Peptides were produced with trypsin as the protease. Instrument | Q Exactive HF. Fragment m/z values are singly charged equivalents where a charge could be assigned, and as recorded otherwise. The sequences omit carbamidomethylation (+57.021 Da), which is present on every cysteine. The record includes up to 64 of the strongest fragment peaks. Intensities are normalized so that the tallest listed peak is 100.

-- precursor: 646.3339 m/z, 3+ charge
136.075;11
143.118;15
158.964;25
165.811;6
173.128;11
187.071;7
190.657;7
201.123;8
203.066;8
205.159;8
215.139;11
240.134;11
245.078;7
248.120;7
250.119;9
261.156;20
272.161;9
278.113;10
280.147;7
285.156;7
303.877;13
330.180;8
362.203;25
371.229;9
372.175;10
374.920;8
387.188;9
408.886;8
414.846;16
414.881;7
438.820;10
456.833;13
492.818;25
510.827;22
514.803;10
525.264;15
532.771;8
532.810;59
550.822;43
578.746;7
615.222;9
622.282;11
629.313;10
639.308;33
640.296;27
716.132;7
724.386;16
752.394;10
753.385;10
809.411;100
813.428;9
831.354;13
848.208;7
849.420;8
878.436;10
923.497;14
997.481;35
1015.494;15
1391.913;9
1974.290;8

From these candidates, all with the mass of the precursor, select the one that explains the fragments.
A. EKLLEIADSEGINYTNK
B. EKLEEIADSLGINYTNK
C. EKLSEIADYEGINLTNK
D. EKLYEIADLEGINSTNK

B fits best.

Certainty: 0.99
Assignments: y2 (261.156); y3 (362.203); y4 (525.264); y5 (639.308); y6 (752.394); y7 (809.411); b3 (371.229); b5 (629.313); b7 (813.428); b9 (1015.494); y5-NH3 (622.282); b2-H2O (240.134); b6-H2O (724.386); b9-H2O (997.481); int GIN (285.156); int LEE (372.175); int IADS (387.188); imm. Y (136.075)